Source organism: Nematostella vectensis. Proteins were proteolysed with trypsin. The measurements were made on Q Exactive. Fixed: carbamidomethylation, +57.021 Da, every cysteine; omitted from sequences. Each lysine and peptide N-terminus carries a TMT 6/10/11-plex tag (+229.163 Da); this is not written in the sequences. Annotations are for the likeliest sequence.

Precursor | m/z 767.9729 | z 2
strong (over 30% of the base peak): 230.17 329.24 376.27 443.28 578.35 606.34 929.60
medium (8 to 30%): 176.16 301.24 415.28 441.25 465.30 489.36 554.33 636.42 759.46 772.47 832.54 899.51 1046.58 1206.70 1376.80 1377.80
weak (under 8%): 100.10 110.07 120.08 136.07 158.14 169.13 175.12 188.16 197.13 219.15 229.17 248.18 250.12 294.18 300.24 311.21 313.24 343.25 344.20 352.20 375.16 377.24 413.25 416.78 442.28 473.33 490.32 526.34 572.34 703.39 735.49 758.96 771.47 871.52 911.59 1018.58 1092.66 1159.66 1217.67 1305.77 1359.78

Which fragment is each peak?
376.27 y1 +K
489.36 y2 +I
636.42 y3 +F
735.49 y4 +V
832.54 y5 +P
416.78 y5^2
929.60 y6 +P
465.30 y6^2
1092.66 y7 +Y
1206.70 y8 +N
329.24 b1 +V
443.28 b2 +N
606.34 b3 +Y
703.39 b4 +P
899.51 b6 +PV
1046.58 b7 +F
1159.66 b8 +I
301.24 a1
415.28 a2
578.35 a3
871.52 a6
1018.58 a7
758.96 prec-18^2
759.46 prec-17^2
169.13 internal PV-28
197.13 internal PV
294.18 internal PPV
344.20 internal PVF
375.16 internal NYP
441.25 internal PPVF
554.33 internal PPVFI
120.08 imm(F)
136.07 imm(Y)
230.17 cleaved tag

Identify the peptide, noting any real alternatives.
VNYPPVFIK
Confidence in the match: 0.99

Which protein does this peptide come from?
Neogenin/DCC (A0A0A7LUI7), residues 327 to 335 (not unique: other genes encoding it, 1).

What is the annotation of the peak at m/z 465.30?
The ion y6^2 accounts for m/z 465.30: the last 6 residues (PPVFIK), charge 2+.

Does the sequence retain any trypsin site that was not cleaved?
None.

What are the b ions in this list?
b1, b2, b3, b4, b6, b7 and b8.